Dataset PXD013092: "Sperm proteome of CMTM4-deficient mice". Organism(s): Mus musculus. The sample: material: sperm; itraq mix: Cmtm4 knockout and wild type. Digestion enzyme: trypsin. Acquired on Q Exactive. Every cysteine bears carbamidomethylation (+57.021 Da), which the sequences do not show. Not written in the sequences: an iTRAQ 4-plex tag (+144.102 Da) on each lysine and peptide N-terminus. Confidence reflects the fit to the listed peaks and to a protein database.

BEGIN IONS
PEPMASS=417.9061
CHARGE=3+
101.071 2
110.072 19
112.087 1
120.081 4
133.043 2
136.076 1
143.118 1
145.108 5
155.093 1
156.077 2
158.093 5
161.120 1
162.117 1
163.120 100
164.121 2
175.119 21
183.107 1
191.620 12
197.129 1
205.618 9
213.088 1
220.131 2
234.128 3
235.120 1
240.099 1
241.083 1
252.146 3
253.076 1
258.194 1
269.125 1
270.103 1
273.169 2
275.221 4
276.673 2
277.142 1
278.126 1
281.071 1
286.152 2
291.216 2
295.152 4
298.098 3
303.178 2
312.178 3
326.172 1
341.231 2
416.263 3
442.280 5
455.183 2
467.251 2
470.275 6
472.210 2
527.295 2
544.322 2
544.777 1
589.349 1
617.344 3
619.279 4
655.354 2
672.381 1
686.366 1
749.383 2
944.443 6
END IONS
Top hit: QHGLQQLQR - 99%
Mods: only the fixed ones; Calculated monoisotopic mass: 1250.6966 Da; Mass error: -0.1 ppm; Intensity explained: 29%; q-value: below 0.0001; Species: Mus musculus; Order not shown by the fragments: none
Fragment matches:
m/z 101.071: imm. Q
m/z 110.072: imm. H
m/z 112.087: imm. R-NH3
m/z 145.108: intact tag
m/z 158.093: y1-NH3
m/z 175.119: y1
m/z 205.618: b2++
m/z 234.128: b3++
m/z 273.169: b1
m/z 286.152: y2-NH3
m/z 303.178: y2
m/z 416.263: y3
m/z 467.251: b3
m/z 527.295: y4-NH3
m/z 544.322: y4
m/z 655.354: y5-NH3
m/z 672.381: y5